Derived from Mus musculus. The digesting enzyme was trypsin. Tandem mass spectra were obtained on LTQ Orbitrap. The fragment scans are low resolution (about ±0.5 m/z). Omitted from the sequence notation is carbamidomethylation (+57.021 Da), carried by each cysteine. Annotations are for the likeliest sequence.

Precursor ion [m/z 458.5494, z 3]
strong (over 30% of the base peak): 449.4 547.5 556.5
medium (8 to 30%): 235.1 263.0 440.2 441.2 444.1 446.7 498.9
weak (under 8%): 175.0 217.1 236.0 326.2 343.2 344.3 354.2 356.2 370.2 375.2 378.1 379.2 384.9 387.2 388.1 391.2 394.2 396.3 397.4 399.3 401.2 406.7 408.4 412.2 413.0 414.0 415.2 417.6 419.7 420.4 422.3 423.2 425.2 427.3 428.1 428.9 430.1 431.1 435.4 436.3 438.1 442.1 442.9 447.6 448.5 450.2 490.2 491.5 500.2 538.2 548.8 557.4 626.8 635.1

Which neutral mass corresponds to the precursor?
Evaluating 3 × (m/z − 1.00728) gives 1372.626 Da.

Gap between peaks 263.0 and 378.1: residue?
The gap is 115.1, which matches aspartate (D), residue mass 115.0.

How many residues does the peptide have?
11 residues long.

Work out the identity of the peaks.
375.2 y3 +TVR; 498.9 y8++; 556.5 y9++ +D; 263.0 b2 +DF; 378.1 b3 +D; 547.5 y9-H2O++; 235.1 a2

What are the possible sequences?
DFDYKNTDTVR
Estimated probability: 0.95

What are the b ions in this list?
b2 and b3.

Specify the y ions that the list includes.
y3, y8 and y9.

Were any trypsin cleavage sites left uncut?
Cleavage did not occur after K5; the total is 1.